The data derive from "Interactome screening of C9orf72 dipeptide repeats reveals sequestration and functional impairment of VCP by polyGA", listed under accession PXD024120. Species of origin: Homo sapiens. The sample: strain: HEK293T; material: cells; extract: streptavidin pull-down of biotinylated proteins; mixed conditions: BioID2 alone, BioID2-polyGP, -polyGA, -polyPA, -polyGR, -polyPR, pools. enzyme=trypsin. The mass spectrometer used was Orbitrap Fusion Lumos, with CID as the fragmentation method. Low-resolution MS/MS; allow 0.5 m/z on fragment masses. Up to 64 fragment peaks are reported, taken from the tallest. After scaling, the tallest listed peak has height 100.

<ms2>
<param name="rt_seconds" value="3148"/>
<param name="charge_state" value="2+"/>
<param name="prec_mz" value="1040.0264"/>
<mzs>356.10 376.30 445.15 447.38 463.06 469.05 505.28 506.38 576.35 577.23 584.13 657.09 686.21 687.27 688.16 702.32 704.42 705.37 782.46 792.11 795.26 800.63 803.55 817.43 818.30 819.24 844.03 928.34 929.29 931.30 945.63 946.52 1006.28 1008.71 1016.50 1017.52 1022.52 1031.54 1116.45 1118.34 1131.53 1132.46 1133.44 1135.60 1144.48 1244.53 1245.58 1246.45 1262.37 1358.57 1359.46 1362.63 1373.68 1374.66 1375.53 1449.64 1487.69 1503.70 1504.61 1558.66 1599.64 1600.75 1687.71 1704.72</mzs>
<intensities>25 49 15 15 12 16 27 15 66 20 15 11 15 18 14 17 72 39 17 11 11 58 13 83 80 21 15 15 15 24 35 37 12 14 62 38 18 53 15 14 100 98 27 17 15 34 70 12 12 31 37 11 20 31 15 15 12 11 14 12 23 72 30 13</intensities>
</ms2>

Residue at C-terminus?
K, that is, lysine.

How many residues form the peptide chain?
Its length is 16 residues.

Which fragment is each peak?
376.30 y1 +K[TMT6plex], 505.28 y2 +E, 576.35 y3 +A, 704.42 y4 +Q, 817.43 y5 +L, 945.63 y6 +Q, 1016.50 y7 +A, 1131.53 y8 +D, 1244.53 y9 +I, 1373.68 y10 +E, 1599.64 y12 +PE, 800.63 y12 2+, 844.03 y13 2+ +S, 1262.37 b11, 1503.70 b13 +LQ, 463.06 b4-NH3, 931.30 b8-NH3, 1116.45 b10-H2O, 1358.57 b12-NH3, 687.27 y4-NH3 or y10 2+, 705.37 y4 13C, 1017.52 y7 13C

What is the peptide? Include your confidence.
QYTSPEEIDAQLQAEK[TMT6plex] [99%]

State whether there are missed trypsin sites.
No missed cleavages.

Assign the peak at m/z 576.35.
m/z 576.35 represents y3, namely the last 3 residues (AEK), charge 1+.